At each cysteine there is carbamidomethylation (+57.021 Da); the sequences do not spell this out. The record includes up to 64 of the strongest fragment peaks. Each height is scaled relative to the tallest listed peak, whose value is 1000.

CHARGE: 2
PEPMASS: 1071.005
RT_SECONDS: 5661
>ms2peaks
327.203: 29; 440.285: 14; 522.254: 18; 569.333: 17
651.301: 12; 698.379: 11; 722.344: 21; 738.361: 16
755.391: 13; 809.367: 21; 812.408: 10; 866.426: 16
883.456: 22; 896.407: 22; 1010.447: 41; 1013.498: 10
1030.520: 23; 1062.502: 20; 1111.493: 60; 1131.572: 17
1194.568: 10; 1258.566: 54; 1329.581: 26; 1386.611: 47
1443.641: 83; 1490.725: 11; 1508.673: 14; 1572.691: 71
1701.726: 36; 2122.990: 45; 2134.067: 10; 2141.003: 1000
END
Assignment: VLNLEEGGAFTNSSAEDM[Oxidation]LK
Estimated confidence: confident, 99%
Mods: oxidation on M18
Molecular formula: C90H145N23O35S
Calculated monoisotopic mass: 2139.9994 Da
From protein: Peroxiredoxin-2E, chloroplastic (PRXIIE, Q949U7)
Taxon: Arabidopsis thaliana
Neutral mass: 2139.995 Da
Order not shown by the fragments: V1-N3, D17-K20
Fragment ions: 522.254 -> y4, 651.301 -> y5, 722.344 -> y6, 809.367 -> y7, 896.407 -> y8, 1010.447 -> y9, 1111.493 -> y10, 1258.566 -> y11, 1329.581 -> y12, 1386.611 -> y13, 1443.641 -> y14, 1572.691 -> y15, 1701.726 -> y16, 327.203 -> b3, 440.285 -> b4, 569.333 -> b5, 698.379 -> b6, 755.391 -> b7, 812.408 -> b8, 883.456 -> b9, 1030.520 -> b10, 1131.572 -> b11, 1490.725 -> b15, 1194.568 -> y11-CH4SO, 738.361 -> b7-NH3, 866.426 -> b9-NH3, 1013.498 -> b10-NH3, 1062.502 -> precursor-NH3++, 2141.003 -> precursor

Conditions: Sample from Arabidopsis thaliana. The study examines how the Raf-like kinases Raf36 and Raf22, which act downstream of SnRK2 kinases, shape abscisic acid (ABA) signalling in Arabidopsis. Phosphoproteomes of wild-type and raf22raf36-1 double mutant plants were compared to find proteins phosphorylated downstream of these kinases. The digestion used trypsin. Instrument for these spectra: TripleTOF 5600.